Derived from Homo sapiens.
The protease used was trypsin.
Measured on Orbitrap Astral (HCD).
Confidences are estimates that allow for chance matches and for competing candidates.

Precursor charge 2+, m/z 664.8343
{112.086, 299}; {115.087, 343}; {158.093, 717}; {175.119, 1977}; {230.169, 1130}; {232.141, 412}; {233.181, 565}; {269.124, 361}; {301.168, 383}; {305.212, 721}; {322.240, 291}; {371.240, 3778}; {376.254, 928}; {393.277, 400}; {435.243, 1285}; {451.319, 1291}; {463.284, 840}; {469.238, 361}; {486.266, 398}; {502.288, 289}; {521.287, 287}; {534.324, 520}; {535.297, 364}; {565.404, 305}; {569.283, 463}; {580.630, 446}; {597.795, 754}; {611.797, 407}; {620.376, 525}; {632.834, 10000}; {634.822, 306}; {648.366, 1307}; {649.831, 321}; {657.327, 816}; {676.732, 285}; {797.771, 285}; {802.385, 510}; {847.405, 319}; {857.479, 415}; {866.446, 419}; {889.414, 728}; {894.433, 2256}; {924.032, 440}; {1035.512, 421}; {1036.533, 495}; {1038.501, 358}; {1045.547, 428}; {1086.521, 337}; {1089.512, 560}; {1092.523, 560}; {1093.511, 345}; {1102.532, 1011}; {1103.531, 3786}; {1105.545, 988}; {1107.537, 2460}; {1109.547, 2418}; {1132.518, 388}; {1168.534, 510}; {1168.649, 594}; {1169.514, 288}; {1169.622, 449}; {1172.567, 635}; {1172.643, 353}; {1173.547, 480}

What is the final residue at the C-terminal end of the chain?
Arginine, written R.

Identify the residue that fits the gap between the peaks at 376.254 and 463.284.
The peaks are 87.030 apart, matching serine (S) with residue mass 87.032.

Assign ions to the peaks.
imm(R-NH3) 112.086; y(1)-NH3 158.093; y(1) 175.119; y(3)-CH4SO 371.240; b(1) 376.254; y(3) 435.243; b(2) 463.284; y(4)-CH4SO 486.266; b(3) 534.324; precursor-CH4SO++ 632.834; b(4) 648.366; y(7)-CH4SO 802.385; a(6) 866.446; b(6) 894.433

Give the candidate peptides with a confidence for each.
[TMTpro]-ASANMDLM[Oxidation]R [99%]

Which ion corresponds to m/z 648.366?
m/z 648.366 represents b(4), namely the first 4 residues (ASAN), charge 1+.